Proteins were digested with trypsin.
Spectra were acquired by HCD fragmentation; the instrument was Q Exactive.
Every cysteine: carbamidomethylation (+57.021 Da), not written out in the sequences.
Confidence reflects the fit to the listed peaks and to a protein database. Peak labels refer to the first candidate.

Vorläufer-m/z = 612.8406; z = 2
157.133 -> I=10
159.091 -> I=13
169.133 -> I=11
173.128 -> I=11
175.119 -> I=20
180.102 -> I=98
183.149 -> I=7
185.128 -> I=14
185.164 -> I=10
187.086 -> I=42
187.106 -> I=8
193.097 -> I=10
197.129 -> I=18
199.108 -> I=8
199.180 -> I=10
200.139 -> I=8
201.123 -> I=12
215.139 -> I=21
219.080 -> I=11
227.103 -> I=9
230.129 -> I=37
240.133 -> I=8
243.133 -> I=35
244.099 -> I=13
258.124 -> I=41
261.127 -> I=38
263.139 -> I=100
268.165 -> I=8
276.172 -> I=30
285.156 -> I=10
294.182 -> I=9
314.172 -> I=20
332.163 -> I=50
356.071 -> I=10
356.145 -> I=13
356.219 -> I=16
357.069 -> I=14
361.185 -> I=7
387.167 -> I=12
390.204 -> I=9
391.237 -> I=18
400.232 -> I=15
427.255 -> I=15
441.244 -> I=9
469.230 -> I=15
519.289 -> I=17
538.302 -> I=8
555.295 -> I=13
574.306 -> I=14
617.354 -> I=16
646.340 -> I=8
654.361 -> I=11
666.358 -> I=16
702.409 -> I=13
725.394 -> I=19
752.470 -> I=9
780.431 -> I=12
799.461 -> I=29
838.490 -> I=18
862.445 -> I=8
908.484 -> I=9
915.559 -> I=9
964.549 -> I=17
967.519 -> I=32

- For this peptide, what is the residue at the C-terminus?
  F, phenylalanine.

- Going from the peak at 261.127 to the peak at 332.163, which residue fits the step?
  Gap: 71.036 | Match: alanine (A) | Residue mass: 71.037

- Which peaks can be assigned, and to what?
  263.139 is y2, 391.237 is y3, 538.302 is y4, 780.431 is y6, 964.549 is y8, 261.127 is b2, 332.163 is b3, 197.129 is b2-64, 268.165 is b3-64, 314.172 is int ALE, 356.219 is int LEL, 390.204 is int ELF, 427.255 is int ALEL

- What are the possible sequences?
  IM[Oxidation]ALELFKPF (99%)

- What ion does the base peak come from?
  For m/z 263.139, the assignment is y2: the last 2 residues (PF), charge 1+.

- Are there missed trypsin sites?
  Zero.